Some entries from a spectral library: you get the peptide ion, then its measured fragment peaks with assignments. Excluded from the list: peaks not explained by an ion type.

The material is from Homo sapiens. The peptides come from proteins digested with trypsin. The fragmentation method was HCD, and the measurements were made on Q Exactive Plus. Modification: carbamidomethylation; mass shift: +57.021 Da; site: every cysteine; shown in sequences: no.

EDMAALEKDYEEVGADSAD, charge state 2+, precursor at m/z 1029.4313
101.0713, 284 = internal GA-CO; 102.0554, 402 = a1; 104.0531, 315 = immonium M; 129.0658, 607 = internal GA; 131.0812, 377 = internal SA-CO; 134.0448, 204 = y1; 136.0754, 421 = immonium Y; 159.0763, 999 = internal SA; 185.0555, 347 = internal DS-H2O; 203.0663, 432 = internal DS
205.0818, 688 = y2; 244.0928, 615 = internal GAD; 245.0761, 944 = b2; 274.0996, 454 = y3-H2O; 292.1120, 328 = y3; 318.1108, 271 = internal DMA; 331.1245, 721 = internal GADS; 343.1608, 512 = internal VGAD; 358.1064, 673 = b3-H2O; 376.1168, 593 = b3
407.1401, 227 = y4; 429.1438, 572 = b4-H2O; 447.1518, 298 = b4; 500.1783, 678 = b5-H2O; 517.1879, 277 = y6-H2O; 518.1898, 834 = b5; 535.2013, 396 = y6; 537.1828, 223 = internal DYEE; 613.2576, 301 = b6-H2O; 631.2744, 537 = b6
634.2688, 300 = y7; 712.7983, 262 = b12^2; 760.3139, 375 = b7; 985.4395, 217 = b9-H2O; 1003.4402, 409 = b9; 1295.5405, 367 = b11; 1424.5885, 474 = b12
Confidence: firm